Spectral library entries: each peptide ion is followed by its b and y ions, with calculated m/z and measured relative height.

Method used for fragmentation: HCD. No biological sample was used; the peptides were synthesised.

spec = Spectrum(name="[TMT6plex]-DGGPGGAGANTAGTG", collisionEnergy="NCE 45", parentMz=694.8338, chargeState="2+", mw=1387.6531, mz=[177.087, 234.108, 345.197, 402.219, 459.240, 556.293, 613.314, 670.336, 741.373, 798.394, 869.431, 983.474], intensity=[100, 20, 240, 130, 519, 60, 280, 999, 420, 729, 220, 110], ann=["y2", "y3", "b1", "b2", "b3", "b4", "b5", "b6", "b7", "b8", "b9", "b10"])

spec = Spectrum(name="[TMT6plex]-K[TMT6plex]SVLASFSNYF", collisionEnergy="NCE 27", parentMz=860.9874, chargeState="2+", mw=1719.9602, mz=[329.150, 443.193, 479.328, 522.845, 530.225, 587.428, 596.379, 639.895, 677.293, 696.916, 773.529, 778.448, 886.613, 957.650, 1044.682, 1191.750, 1278.782, 1392.825], intensity=[90, 20, 100, 130, 10, 20, 170, 260, 10, 999, 40, 889, 80, 90, 60, 50, 40, 30], ann=["y2", "y3", "b5(2+)", "b6(2+)", "y4", "b1", "b7(2+)", "b8(2+)", "y5", "b9(2+)", "b3", "b10(2+)", "b4", "b5", "b6", "b7", "b8", "b9"])

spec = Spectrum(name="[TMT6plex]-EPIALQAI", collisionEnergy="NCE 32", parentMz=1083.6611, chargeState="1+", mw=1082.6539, mz=[132.102, 359.213, 444.282, 456.266, 515.319, 569.350, 640.387, 725.456, 753.471, 881.529, 952.567], intensity=[10, 919, 20, 220, 10, 539, 999, 280, 649, 539, 230], ann=["y1", "b1", "y4", "b2", "y5", "b3", "b4", "y7", "b5", "b6", "b7"])

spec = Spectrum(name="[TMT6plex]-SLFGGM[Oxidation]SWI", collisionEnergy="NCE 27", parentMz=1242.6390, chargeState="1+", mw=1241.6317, mz=[317.202, 430.286, 577.355, 634.376, 691.398, 813.360, 838.433, 925.465, 926.444, 1111.544], intensity=[240, 539, 999, 400, 450, 80, 599, 569, 70, 739], ann=["b1", "b2", "b3", "b4", "b5", "y7", "b6", "b7", "y8", "b8"])

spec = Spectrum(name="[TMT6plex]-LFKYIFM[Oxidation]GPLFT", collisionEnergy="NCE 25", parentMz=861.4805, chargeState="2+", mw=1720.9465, mz=[267.134, 477.271, 534.292, 594.838, 618.418, 623.349, 671.875, 681.328, 728.417, 781.481, 801.951, 828.396, 894.565, 1041.633, 1188.669, 1245.690, 1455.827], intensity=[120, 190, 280, 120, 160, 290, 410, 150, 999, 170, 599, 140, 450, 330, 360, 250, 50], ann=["y2", "y4", "y5", "b7(2+)", "b3", "b8(2+)", "b9(2+)", "y6", "b10(2+)", "b4", "b11(2+)", "y7", "b5", "b6", "b7", "b8", "b10"])

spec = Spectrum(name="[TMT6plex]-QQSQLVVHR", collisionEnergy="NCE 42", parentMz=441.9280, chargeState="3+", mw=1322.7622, mz=[156.593, 175.119, 312.178, 358.229, 411.246, 486.287, 510.315, 573.319, 623.399, 701.378, 814.462], intensity=[40, 999, 270, 679, 519, 619, 579, 300, 280, 290, 80], ann=["y2(2+)", "y1", "y2", "b1", "y3", "b2", "y4", "b3", "y5", "b4", "b5"])

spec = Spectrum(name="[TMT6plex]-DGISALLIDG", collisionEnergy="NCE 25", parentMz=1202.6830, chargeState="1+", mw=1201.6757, mz=[345.197, 402.219, 515.303, 602.335, 673.372, 786.456, 858.493, 899.540, 1012.624, 1127.651], intensity=[110, 30, 230, 160, 360, 729, 10, 999, 789, 699], ann=["b1", "b2", "b3", "b4", "b5", "b6", "y9", "b7", "b8", "b9"])

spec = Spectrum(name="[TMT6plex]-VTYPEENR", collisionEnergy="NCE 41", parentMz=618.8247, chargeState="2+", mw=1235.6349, mz=[175.119, 289.162, 329.239, 418.204, 430.286, 547.247, 593.350, 644.300, 690.402, 807.363, 819.445, 908.411, 948.488], intensity=[699, 949, 599, 370, 769, 40, 999, 440, 40, 220, 330, 500, 130], ann=["y1", "y2", "b1", "y3", "b2", "y4", "b3", "y5", "b4", "y6", "b5", "y7", "b6"])

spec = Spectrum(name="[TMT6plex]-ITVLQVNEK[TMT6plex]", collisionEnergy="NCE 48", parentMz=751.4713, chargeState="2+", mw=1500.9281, mz=[343.254, 376.276, 444.302, 505.318, 543.370, 619.361, 656.454, 718.430, 784.513, 846.488, 959.572], intensity=[819, 340, 999, 120, 519, 160, 250, 80, 130, 20, 10], ann=["b1", "y1", "b2", "y2", "b3", "y3", "b4", "y4", "b5", "y5", "y6"])

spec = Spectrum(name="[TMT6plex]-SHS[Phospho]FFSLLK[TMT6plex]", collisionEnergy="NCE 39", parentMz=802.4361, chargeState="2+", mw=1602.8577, mz=[317.202, 376.276, 454.261, 489.360, 602.444, 689.476, 836.544, 983.613], intensity=[589, 999, 320, 490, 220, 350, 270, 200], ann=["b1", "y1", "b2", "y2", "y3", "y4", "y5", "y6"])